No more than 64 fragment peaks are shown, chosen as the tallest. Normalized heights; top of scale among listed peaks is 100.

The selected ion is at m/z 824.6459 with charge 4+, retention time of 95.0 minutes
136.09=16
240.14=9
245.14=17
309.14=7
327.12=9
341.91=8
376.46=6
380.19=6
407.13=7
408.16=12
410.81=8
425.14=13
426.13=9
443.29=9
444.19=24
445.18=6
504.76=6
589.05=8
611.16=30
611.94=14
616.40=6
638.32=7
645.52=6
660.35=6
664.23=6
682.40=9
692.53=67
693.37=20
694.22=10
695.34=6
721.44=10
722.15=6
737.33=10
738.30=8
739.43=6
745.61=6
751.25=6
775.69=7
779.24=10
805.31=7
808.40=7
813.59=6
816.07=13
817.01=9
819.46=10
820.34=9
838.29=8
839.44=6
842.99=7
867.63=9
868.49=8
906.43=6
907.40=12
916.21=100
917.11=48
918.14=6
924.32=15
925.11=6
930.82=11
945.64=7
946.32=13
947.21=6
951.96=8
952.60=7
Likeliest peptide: QQSVPAASSYDSPM[Oxidation]PPSMEDRAPLPPVPAEK (high, 95%)
Mods: oxidation on M14 | Chemical formula: C142H223N37O49S2 | Theoretical neutral mass: 3294.5537 Da | Precursor error: +0.2 ppm | Bonds covered: 9 of 30
Matched peaks:
444.19 y_4
737.33 y_7
645.52 y_12^2
867.63 y_16^2
916.21 y_17^2
692.53 y_19^3
721.44 y_20^3
951.96 y_27^3
443.29 b_4
682.40 b_7
240.14 b_2-NH3
327.12 b_3-NH3
425.14 b_4-H2O
664.23 b_7-H2O
751.25 b_8-H2O
838.29 b_9-H2O
611.16 b_6 or y_17^3
136.09 imm(Y)
445.18 y_4 M+1

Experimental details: The protein sample was treated with trypsin for digestion. Fragmentation was carried out by HCD. Fragments were measured at unit resolution, so match them within 0.5 m/z.